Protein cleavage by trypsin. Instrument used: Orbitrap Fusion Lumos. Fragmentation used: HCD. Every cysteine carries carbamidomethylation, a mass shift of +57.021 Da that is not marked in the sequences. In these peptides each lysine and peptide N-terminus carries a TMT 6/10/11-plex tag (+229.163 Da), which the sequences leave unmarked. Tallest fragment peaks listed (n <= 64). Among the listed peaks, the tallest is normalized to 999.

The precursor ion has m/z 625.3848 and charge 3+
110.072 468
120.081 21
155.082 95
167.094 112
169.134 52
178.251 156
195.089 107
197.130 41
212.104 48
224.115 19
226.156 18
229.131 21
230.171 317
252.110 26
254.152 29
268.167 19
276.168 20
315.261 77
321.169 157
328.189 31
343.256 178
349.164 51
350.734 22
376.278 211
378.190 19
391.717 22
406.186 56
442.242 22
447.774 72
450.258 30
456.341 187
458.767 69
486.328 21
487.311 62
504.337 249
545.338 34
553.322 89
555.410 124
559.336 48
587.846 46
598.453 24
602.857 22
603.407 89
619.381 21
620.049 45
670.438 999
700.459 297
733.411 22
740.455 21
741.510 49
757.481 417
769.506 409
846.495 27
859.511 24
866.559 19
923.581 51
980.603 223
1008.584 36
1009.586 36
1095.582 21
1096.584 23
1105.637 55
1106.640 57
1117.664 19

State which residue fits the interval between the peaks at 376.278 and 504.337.
The observed gap, 128.059, agrees with the residue mass of glutamine (Q), 128.059.

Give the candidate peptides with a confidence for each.
LLVDVPGGHGPVQK
Confidence: near certain
Not ruled out: none

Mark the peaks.
H immonium = 110.072, int. PG = 155.082, int. GH-CO = 167.094, int. VP-CO = 169.134, int. GH = 195.089, int. VP = 197.130, int. PGG = 212.104, tag ion = 230.171, int. GGH = 252.110, int. VPG = 254.152, a1 = 315.261, int. LVD = 328.189, b1 = 343.256, int. PGGH = 349.164, y4++ = 350.734, y1 = 376.278, int. PGGHG = 406.186, y6++ = 447.774, b2 = 456.341, y2-H2O = 486.328, y2-NH3 = 487.311, y2 = 504.337, y9++ = 553.322, b3 = 555.410, b9++ = 559.336, b10++ = 587.846, y10++ = 602.857, y3 = 603.407, precursor-H2O+++ = 619.381, b4 = 670.438, y4 = 700.459, y5-NH3 = 740.455, a5 = 741.510, y5 = 757.481, b5 = 769.506, b6 = 866.559, b7 = 923.581, b8 = 980.603, y8 = 1008.584, y8 isotope = 1009.586, y9 = 1105.637, y9 isotope = 1106.640, b9 = 1117.664